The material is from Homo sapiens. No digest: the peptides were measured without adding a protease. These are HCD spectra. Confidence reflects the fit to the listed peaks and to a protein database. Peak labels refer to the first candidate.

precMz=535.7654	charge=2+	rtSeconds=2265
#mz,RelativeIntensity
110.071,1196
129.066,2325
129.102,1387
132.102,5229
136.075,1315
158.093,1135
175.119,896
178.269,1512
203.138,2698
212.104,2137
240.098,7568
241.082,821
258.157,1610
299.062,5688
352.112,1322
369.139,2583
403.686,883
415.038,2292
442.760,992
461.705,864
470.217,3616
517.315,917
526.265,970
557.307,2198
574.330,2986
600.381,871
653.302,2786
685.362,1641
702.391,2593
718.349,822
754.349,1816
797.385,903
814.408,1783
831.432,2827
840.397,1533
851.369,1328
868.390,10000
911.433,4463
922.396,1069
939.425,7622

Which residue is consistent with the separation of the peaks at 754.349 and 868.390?
For a gap of 114.041, the match is asparagine (N), with residue mass 114.043.

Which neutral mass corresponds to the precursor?
1069.516 Da, which is the difference m/z − 1.00728 multiplied by 2.

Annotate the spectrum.
b7 = 868.390 | b8 = 939.425 | b2 = 240.098 | y1 = 132.102 | a8 = 911.433 | b8++ = 470.217 | y5 = 574.330 | y7 = 831.432 | b5 = 653.302 | y2 = 203.138 | y6 = 702.391 | b3 = 369.139 | y5-NH3 = 557.307 | a2 = 212.104 | b6 = 754.349 | y7-NH3 = 814.408 | y6-NH3 = 685.362 | internal RT = 258.157 | a7 = 840.397 | b7-NH3 = 851.369 | b3-NH3 = 352.112 | b8-NH3 = 922.396 | b8-NH3++ = 461.705

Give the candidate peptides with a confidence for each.
(-17.03)-QQEQRTNAL - almost certain

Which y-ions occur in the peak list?
y1, y2, y5, y6 and y7.

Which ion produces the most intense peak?
Peak m/z 868.390 -> b7: the first 7 residues (QQEQRTN), charge 1+.

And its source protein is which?
Protein Daple (CCDC88C, Q9P219), residues 1238 to 1246.